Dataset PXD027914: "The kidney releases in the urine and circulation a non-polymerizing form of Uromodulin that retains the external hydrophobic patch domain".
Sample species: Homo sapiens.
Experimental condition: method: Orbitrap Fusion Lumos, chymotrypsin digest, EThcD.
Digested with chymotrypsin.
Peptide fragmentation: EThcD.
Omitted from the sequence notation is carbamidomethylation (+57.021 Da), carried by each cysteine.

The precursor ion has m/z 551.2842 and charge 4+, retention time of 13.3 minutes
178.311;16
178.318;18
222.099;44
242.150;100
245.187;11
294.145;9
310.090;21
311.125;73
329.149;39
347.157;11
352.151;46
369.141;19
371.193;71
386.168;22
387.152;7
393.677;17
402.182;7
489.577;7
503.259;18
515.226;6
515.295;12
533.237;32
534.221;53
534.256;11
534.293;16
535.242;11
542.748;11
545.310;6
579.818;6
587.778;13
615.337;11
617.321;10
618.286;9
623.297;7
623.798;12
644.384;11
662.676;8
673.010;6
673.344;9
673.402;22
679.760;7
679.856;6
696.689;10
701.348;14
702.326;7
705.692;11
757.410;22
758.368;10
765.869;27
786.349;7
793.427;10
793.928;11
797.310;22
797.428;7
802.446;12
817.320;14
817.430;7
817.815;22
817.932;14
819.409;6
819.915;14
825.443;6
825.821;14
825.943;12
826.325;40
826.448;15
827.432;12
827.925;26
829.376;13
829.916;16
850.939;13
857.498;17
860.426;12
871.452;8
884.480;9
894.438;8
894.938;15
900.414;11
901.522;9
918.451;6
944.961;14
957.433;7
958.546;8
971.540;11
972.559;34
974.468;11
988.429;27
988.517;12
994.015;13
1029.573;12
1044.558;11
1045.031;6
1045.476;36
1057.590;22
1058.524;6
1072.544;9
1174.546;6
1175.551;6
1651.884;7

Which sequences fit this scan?
AEERDRAEAEAREKETKAL
Confidence in the match: 0.99
Could also be: none

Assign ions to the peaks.
347.16 -> c3, 503.26 -> c4, 515.30 -> z9^2, 545.31 -> z5, 579.82 -> z10^2, 587.78 -> c10^2, 615.34 -> z11^2, 618.29 -> c5, 623.30 -> c11^2, 662.68 -> z17^3, 673.01 -> c17^3, 673.34 -> c17^3 13C, 673.40 -> z6, 679.86 -> z12^2, 696.69 -> c18^3, 701.35 -> c12^2, 705.69 -> z18^3, 765.87 -> c13^2, 793.43 -> z14^2, 793.93 -> z14^2 13C, 802.45 -> z7, 829.92 -> c14^2, 850.94 -> z15^2, 894.44 -> c15^2, 894.94 -> c15^2 13C, 944.96 -> c16^2, 957.43 -> b8, 958.55 -> z8, 974.47 -> c8, 1174.55 -> c10, 1175.55 -> c10 13C

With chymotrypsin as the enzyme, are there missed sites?
None.